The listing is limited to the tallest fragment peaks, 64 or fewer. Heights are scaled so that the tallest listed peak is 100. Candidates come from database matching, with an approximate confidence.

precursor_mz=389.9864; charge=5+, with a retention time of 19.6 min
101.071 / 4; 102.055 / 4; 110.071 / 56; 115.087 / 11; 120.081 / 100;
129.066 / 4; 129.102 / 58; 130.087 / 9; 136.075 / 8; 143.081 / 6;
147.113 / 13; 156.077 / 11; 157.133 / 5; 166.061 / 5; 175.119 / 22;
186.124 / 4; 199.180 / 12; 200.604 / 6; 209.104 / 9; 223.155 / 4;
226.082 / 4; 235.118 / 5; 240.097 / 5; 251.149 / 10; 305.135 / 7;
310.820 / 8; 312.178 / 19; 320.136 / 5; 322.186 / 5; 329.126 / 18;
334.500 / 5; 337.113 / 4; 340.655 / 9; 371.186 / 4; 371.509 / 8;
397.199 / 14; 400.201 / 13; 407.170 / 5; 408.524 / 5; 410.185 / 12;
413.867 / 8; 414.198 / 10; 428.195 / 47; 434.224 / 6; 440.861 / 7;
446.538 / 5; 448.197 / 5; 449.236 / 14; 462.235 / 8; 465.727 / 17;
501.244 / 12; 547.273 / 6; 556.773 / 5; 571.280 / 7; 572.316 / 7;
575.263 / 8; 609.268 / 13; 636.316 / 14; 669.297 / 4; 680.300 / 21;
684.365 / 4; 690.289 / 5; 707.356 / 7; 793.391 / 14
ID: C[Pyro-carbamidomethyl]GKVFNQQAHLAC[Carbamidomethyl]HHR
How sure: 70%
Observed mass: 1944.896 Da
Fragment ions: 120.081 F immonium | 110.071 H immonium | 428.195 b4 | 175.119 y1 | 680.300 y5 | 312.178 y2 | 329.126 b3 | 465.727 y7++ | 397.199 y6++ | 449.236 y3 | 793.391 y6 | 400.201 a4 | 609.268 y4 | 410.185 b4-H2O | 501.244 y8++ | 251.149 internal HL | 209.104 internal AH | 340.655 y5++ | 310.820 y7+++ | 575.263 b5 | 305.135 y4++ | 547.273 a5 | 322.186 internal AHL | 334.500 y8+++ | 223.155 internal HL-CO | 186.124 internal GK | 101.071 Q immonium

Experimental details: Instrument used: Orbitrap Fusion ETD. Fragmentation used: HCD. Material: synthetic peptides.